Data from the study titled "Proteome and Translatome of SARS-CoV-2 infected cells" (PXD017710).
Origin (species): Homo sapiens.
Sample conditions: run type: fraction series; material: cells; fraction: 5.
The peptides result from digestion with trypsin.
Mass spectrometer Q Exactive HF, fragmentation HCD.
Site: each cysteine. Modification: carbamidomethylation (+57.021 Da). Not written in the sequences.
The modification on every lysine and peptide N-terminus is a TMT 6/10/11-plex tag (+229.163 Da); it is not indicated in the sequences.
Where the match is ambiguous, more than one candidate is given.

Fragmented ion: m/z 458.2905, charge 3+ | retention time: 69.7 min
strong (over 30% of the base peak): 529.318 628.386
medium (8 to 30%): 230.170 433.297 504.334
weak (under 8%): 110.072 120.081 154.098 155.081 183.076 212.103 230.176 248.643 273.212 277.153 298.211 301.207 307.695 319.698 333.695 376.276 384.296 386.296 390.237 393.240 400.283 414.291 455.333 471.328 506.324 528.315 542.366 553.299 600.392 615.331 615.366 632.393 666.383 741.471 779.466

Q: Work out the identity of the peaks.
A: cleaved tag = 230.17; a1 = 273.21; b1 = 301.21; y1 = 376.28; a2 = 386.30; b2 = 414.29; y2 = 433.30; y3 = 504.33; y8-NH3²⁺ = 528.32; b3 = 529.32; a4 = 600.39; y4-NH3 = 615.37; b4 = 628.39; y4 = 632.39; b5 = 741.47

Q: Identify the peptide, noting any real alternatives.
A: ALDVIQAGK
Estimated confidence: 0.99

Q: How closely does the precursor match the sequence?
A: Theory gives m/z 458.2903; the error is then +0.4 ppm.

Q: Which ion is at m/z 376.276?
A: That's y1 at m/z 376.276, in other words the last residue (K), charge 1+.